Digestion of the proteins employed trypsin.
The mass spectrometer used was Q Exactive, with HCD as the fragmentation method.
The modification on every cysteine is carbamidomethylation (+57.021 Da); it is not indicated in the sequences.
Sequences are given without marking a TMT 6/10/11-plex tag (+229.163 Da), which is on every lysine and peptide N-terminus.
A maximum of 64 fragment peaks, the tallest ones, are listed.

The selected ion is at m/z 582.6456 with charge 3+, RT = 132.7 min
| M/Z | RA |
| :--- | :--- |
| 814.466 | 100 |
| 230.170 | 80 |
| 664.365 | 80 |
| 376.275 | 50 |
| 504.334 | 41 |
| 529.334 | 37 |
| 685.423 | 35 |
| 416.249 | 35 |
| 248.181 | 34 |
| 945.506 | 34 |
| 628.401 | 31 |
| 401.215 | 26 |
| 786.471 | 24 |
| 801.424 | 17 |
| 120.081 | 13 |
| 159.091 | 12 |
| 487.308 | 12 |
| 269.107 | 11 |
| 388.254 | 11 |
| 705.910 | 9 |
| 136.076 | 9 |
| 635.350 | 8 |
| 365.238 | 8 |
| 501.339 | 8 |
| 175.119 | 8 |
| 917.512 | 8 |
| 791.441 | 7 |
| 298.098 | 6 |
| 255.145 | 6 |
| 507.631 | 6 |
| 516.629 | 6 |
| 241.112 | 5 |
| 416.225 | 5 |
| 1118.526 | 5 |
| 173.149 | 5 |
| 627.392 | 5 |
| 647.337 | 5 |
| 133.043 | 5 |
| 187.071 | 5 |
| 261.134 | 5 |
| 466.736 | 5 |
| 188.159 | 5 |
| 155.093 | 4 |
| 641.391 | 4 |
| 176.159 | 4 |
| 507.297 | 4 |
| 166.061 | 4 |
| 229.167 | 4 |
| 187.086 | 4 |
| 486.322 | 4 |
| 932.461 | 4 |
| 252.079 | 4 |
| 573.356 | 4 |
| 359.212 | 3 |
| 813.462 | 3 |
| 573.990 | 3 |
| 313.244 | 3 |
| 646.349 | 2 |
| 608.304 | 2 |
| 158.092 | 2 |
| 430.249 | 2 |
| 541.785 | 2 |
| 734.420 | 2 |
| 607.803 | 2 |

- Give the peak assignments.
  - imm. C(cam), 133.04
- imm. W, 159.09
- GE internal, 187.07
- tag ion, 230.17
- MH-CO internal, 241.11
- MH internal, 269.11
- HC internal, 298.10
- y1, 376.28
- a1, 388.25
- y4^2+, 401.22
- b1, 416.25
- y5^2+, 466.74
- y2-H2O, 486.32
- y2-NH3, 487.31
- a2, 501.34
- y2, 504.33
- b2, 529.33
- b7^2+, 541.79
- b3, 628.40
- y3-H2O, 646.35
- y3-NH3, 647.34
- y3, 664.37
- b4, 685.42
- a5, 786.47
- y4, 801.42
- b5, 814.47
- a6, 917.51
- y5, 932.46
- b6, 945.51
- y7, 1118.53

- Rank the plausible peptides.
    WLVGEMHCQK: 99%

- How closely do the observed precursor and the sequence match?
  The mass error is -0.5 ppm, as the calculated m/z is 582.6459.

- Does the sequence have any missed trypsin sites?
  There are none.

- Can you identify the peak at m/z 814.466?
  That's b5 at m/z 814.466, in other words the first 5 residues (WLVGE), charge 1+.

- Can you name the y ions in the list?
  y1, y2, y3, y4, y5 and y7.